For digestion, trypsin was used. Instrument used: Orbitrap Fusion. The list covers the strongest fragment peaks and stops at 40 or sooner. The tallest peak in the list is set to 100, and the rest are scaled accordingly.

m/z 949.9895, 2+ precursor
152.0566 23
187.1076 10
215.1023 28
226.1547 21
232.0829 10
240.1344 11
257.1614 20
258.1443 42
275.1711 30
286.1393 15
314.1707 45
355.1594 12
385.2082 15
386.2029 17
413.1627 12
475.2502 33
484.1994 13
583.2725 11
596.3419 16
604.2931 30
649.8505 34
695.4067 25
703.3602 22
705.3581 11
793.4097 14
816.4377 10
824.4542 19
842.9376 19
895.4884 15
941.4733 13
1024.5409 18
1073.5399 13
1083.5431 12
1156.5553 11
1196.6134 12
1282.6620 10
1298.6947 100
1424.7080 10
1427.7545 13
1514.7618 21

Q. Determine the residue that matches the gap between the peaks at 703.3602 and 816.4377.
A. The peaks are 113.0775 apart, matching leucine or isoleucine (L/I) with residue mass 113.0841.

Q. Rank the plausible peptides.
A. VDVASEPKEQIVEAEQK [0.99]

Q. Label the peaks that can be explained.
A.
187.11,a2
215.10,b2
226.15,internal PK
257.16,y2-H2O
258.14,y2-NH3
275.17,y2
286.14,internal DVA
314.17,b3
385.21,b4
386.20,y3-H2O
475.25,y4
583.27,b6-H2O
596.34,internal PKEQI
604.29,y5
649.85,y11(2+)
695.41,internal PKEQIV
703.36,y6
793.41,y14(2+)
816.44,y7
842.94,y15(2+)
941.47,prec-NH3(2+)
1073.54,y9
1196.61,b11
1298.69,y11
1514.76,y13

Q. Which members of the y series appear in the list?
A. y2, y4, y5, y6, y7, y9, y11, y13, y14 and y15.

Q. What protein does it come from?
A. Replicative DNA helicase (dnaB, Q5LQ41, Ruegeria pomeroyi), residues 142 to 158.